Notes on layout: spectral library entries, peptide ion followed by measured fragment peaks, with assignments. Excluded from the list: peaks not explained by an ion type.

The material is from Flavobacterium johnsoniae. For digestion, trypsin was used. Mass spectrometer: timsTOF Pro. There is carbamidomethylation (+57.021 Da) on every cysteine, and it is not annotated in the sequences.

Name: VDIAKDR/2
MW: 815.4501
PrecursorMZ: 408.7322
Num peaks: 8
229.120 3 DI internal
301.684 3 y5++
418.240 22 y3
472.251 10 y4-NH3
489.279 100 y4
602.365 61 y5
700.370 11 y6-NH3
717.390 60 y6
Estimated confidence: very high